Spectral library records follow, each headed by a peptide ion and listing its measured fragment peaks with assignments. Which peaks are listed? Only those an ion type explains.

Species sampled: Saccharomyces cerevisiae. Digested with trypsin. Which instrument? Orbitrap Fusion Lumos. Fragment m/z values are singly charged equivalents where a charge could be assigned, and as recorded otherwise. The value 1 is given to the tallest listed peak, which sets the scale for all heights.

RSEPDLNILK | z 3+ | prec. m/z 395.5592
185.093(0.033) (internal PD-CO)
200.140(0.183) (internal LN-CO)
201.124(0.059) (internal DL-CO)
213.088(0.129) (internal PD)
216.146(0.033) (a2)
226.130(0.057) (b2-H2O)
227.115(0.043) (b2-NH3)
228.135(0.282) (internal LN)
229.119(0.036) (internal DL)
242.187(0.048) (y2-H2O)
244.141(0.216) (b2)
260.198(0.381) (y2)
341.219(0.144) (internal LNI)
343.163(0.070) (internal DLN)
345.189(0.365) (a3)
355.174(0.093) (b3-H2O)
373.184(0.914) (b3)
373.282(0.104) (y3)
440.215(0.057) (internal PDLN)
456.246(0.033) (internal DLNI)
470.236(0.050) (b4)
470.299(0.105) (y4-NH3)
487.325(0.240) (y4)
553.300(0.029) (internal PDLNI)
567.252(0.333) (b5-H2O)
585.264(1.000) (b5)
600.409(0.176) (y5)
680.338(0.034) (b6-H2O)
698.347(0.071) (b6)
715.436(0.115) (y6)
794.377(0.061) (b7-H2O)
812.391(0.138) (b7)
812.488(0.030) (y7)
Certainty: 99%

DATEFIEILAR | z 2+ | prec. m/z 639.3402
187.071(0.161) (b2)
203.103(0.080) (internal TE-CO)
213.087(0.066) (internal TE-H2O)
231.098(0.137) (internal TE)
243.133(0.035) (internal IE)
246.156(0.083) (y2)
270.109(0.144) (b3-H2O)
288.119(0.104) (b3)
342.214(0.019) (y3-NH3)
359.241(0.119) (y3)
360.155(0.027) (internal TEF-H2O)
378.165(0.031) (internal TEF)
399.152(0.140) (b4-H2O)
417.162(0.057) (b4)
472.325(0.141) (y4)
537.305(0.021) (y9-H2O 2+)
546.221(0.050) (b5-H2O)
564.232(0.041) (b5)
583.358(0.025) (y5-H2O)
601.368(0.461) (y5)
677.314(0.019) (b6)
714.452(0.583) (y6)
861.521(1.000) (y7)
972.555(0.035) (y8-H2O)
990.563(0.444) (y8)
1091.611(0.183) (y9)
Certainty: 99%

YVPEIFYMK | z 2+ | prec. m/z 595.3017
235.145(0.468) (a2)
263.140(0.072) (b2)
278.154(0.062) (y2)
340.187(0.114) (internal PEI)
424.224(0.027) (internal IFY)
441.217(0.070) (y3)
487.257(0.065) (internal PEIF)
588.287(0.088) (y4)
650.320(0.101) (internal PEIFY)
701.371(0.194) (y5)
830.413(0.186) (y6)
927.466(1.000) (y7)
Certainty: 99%

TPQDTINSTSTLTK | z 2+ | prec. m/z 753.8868
199.108(0.332) (b2)
226.118(0.284) (internal PQ)
244.092(0.119) (internal QD)
248.160(0.337) (y2)
341.145(0.325) (internal PQD)
361.245(0.119) (y3)
442.194(0.202) (b4)
525.230(0.124) (b5-H2O)
543.242(0.142) (b5)
645.830(0.181) (y12-H2O 2+)
650.376(0.119) (y6)
656.329(0.129) (b6)
694.357(0.167) (y13-H2O 2+)
694.849(0.237) (y13-NH3 2+)
737.405(0.302) (y7)
744.880(0.190) (prec-H2O 2+)
851.448(0.876) (y8)
964.532(0.438) (y9)
1065.583(0.304) (y10)
1180.609(1.000) (y11)
1291.647(0.290) (y12-NH3)
1308.666(0.476) (y12)
1405.719(0.805) (y13)
Certainty: 99%

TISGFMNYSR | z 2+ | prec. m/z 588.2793
187.144(0.544) (a2)
201.124(0.011) (internal IS)
215.139(0.090) (b2)
262.152(0.014) (y2)
292.130(0.017) (internal SGF)
302.172(0.015) (b3)
425.215(0.019) (y3)
539.259(0.049) (y4)
670.299(0.100) (y5)
817.368(0.048) (y6)
874.389(0.133) (y7)
943.412(0.025) (y8-H2O)
944.398(0.019) (y8-NH3)
961.421(1.000) (y8)
Certainty: 99%